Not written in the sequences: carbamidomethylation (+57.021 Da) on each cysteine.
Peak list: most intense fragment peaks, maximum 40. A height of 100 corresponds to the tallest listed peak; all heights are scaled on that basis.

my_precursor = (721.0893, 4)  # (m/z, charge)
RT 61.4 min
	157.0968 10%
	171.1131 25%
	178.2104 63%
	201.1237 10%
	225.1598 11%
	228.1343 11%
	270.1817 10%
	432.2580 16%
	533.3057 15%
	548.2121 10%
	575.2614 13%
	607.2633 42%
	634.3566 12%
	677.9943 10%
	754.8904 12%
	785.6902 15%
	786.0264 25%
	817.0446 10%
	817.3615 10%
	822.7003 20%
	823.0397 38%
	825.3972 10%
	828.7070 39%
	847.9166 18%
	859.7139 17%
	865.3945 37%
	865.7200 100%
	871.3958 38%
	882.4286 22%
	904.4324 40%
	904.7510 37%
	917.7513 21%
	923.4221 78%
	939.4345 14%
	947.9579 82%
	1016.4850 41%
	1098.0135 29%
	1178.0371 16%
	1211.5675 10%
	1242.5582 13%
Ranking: {"LGVQECYHSNGQSYRGTYFTTVTGR": "99%"}
Elemental formula: C124H185N37O41S | Calculated monoisotopic mass: 2880.3249 Da | Precursor error: +1.1 ppm | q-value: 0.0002 | Precursor neutral mass: 2880.328 Da
Marked peaks:
	157.0968 10% int(GV)
	171.1131 25% b2+
	178.2104 63% ?
	201.1237 10% int(TV)
	225.1598 11% ?
	228.1343 11% int(VQ)
	270.1817 10% b3+
	432.2580 16% y4+
	533.3057 15% y5+
	548.2121 10% ?
	575.2614 13% ?
	607.2633 42% ?
	634.3566 12% y6+
	677.9943 10% y18+++
	754.8904 12% ?
	785.6902 15% y20+++
	786.0264 25% y20+++ isotope
	817.0446 10% ?
	817.3615 10% b21+++
	822.7003 20% ?
	823.0397 38% ?
	825.3972 10% ?
	828.7070 39% y21+++
	847.9166 18% ?
	859.7139 17% ?
	865.3945 37% ?
	865.7200 100% ?
	871.3958 38% y22+++
	882.4286 22% ?
	904.4324 40% y16++
	904.7510 37% ?
	917.7513 21% ?
	923.4221 78% y24+++
	939.4345 14% y17-NH3++
	947.9579 82% y17++
	1016.4850 41% y18++
	1098.0135 29% y19++
	1178.0371 16% y20++
	1211.5675 10% ?
	1242.5582 13% y21++

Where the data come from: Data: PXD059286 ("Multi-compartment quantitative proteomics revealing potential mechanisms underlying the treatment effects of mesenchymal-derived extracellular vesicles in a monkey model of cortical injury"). The sample originates from Macaca mulatta. Conditions of this sample: material: depleted plasma; health: cortical injury of primary motor cortex; time: 14 days after injury (before second infusion). The proteins underwent trypsin digestion. Spectra were recorded on Orbitrap Fusion Lumos using HCD fragmentation.